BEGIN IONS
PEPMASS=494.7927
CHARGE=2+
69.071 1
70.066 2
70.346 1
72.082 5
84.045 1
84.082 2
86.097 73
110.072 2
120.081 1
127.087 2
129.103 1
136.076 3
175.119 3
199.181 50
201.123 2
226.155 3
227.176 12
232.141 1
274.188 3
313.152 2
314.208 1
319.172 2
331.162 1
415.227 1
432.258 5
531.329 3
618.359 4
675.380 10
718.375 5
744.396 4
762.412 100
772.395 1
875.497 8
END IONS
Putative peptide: LISGSVLSGR
Conf.: low, 50%
Could also be: IISGSVLSGR - low, 50%
Mass alone cannot separate the I and L versions.
Annotated peaks, assuming the first: 72.08 [Imm-V] | 86.10 [Imm-L/I] | 175.12 [y1] | 199.18 [a2] | 201.12 [internal-IS] | 227.18 [b2] | 232.14 [y2] | 314.21 [b3] | 319.17 [y3] | 331.16 [internal-SGSV] | 415.23 [y4-NH3] | 432.26 [y4] | 531.33 [y5] | 618.36 [y6] | 675.38 [y7] | 744.40 [y8-H2O] | 762.41 [y8] | 875.50 [y9]

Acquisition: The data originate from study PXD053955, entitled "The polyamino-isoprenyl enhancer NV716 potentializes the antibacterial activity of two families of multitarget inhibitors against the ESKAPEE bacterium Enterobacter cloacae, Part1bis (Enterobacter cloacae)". Taxonomy: Enterobacter cloacae. The sample: strain: ATCC 23355; material: cell lysate; extract: streptavidin enrichment of click-labelled proteins. enzyme=trypsin. These spectra were measured on Q Exactive Plus. Peaks come from MaxQuant's processed lists, in which most multiply charged fragments are given as 1+.